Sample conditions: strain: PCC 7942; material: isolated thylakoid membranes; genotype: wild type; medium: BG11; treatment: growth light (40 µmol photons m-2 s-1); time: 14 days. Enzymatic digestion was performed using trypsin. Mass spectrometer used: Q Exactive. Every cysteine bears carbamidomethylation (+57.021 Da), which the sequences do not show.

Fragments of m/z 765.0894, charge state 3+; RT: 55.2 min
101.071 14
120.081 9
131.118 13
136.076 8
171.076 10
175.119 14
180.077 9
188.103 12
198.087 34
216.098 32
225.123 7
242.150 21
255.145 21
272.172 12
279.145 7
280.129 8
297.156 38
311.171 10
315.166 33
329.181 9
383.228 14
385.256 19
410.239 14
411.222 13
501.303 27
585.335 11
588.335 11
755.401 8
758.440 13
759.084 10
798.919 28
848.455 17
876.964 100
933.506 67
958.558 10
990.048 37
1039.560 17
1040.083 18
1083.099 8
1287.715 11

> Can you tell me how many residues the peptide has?
22 residues in total.

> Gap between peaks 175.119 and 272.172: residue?
Gap: 97.053 | Match: proline (P) | Residue mass: 97.053

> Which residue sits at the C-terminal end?
It is arginine (R).

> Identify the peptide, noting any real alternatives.
QSVILGVSSGLGRPEVEAELPR - 99%

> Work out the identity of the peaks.
101.071,a1
175.119,y1
188.103,a2
198.087,b2-H2O
216.098,b2
255.145,y2-NH3
272.172,y2
297.156,b3-H2O
315.166,b3
385.256,y3
410.239,b4-H2O
411.222,b4-NH3
585.335,y5
755.401,y14(2+)
759.084,p-H2O(3+)
798.919,y15(2+)
848.455,y16(2+)
876.964,y17(2+)
933.506,y18(2+)
990.048,y19(2+)
1083.099,y21(2+)

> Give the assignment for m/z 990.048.
At m/z 990.048 the ion is y19(2+), which denotes the last 19 residues (ILGVSSGLGRPEVEAELPR), charge 2+.

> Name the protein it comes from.
Transcription termination/antitermination protein NusA (nusA, Q31LL7), residues 165 to 186; it is shared, with other genes numbering 1.

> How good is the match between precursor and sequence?
A theoretical m/z of 765.0885 puts the error at +1.1 ppm.